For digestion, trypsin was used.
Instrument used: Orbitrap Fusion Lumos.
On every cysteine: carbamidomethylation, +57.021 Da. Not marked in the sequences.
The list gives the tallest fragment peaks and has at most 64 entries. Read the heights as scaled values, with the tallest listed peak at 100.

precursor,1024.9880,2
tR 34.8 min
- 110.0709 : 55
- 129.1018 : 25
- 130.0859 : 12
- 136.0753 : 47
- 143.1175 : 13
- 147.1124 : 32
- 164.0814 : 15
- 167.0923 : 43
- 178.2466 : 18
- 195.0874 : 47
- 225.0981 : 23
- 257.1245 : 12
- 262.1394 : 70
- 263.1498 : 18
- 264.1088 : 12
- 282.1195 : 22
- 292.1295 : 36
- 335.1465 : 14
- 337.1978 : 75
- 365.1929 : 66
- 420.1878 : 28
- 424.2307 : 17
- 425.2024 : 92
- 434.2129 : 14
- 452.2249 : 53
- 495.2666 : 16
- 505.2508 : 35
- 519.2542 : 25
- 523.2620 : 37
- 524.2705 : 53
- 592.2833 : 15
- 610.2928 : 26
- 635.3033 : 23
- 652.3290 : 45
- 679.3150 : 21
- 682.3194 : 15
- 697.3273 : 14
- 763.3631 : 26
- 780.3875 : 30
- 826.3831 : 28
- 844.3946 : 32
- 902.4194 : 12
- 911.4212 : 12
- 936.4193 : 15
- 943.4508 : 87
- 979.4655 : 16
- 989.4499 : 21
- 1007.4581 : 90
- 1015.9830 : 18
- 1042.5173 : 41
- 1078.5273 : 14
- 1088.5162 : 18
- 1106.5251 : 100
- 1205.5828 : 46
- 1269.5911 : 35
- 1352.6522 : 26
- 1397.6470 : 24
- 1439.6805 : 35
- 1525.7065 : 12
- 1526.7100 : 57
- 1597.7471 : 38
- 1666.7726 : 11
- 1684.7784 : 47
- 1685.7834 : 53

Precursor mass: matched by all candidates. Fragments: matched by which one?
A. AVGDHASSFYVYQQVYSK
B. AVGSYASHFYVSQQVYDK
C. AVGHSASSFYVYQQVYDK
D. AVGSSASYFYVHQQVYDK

The answer is C. b and y ions that find a matching peak: 2 for A, 12 for B, 28 for C and 12 for D.

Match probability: 99%
Identified fragments: 110.07 imm(H) | 129.10 y1-H2O | 130.09 y1-NH3 | 136.08 imm(Y) | 143.12 a2 | 147.11 y1 | 167.09 int. GH-CO | 195.09 int. GH | 225.10 int. HS | 257.12 int. QQ | 262.14 y2 | 264.11 int. GHS-H2O | 282.12 int. GHS | 292.13 int. YQ | 337.20 a4 | 365.19 b4 | 420.19 int. YQQ | 424.23 a5 | 425.20 y3 | 434.21 b5-H2O | 452.22 b5 | 495.27 a6 | 505.25 b6-H2O | 519.25 int. VYQQ | 523.26 b6 | 524.27 y4 | 592.28 b7-H2O | 610.29 b7 | 635.30 b12^2+ | 652.33 y5 | 679.32 b8-H2O | 697.33 b8 | 763.36 b14^2+ | 780.39 y6 | 826.38 b9-H2O | 844.39 b9 | 902.42 y15-H2O^2+ | 911.42 y15^2+ | 943.45 y7 | 979.47 a10 | 989.45 b10-H2O | 1007.46 b10 | 1015.98 precursor-H2O^2+ | 1042.52 y8 | 1078.53 a11 | 1088.52 b11-H2O | 1106.53 b11 | 1205.58 y9 | 1269.59 b12 | 1352.65 y10 | 1397.65 b13 | 1439.68 y11 | 1525.71 b14 | 1526.71 y12 | 1597.75 y13 | 1666.77 y14-H2O | 1684.78 y14 | 1685.78 y14 isotope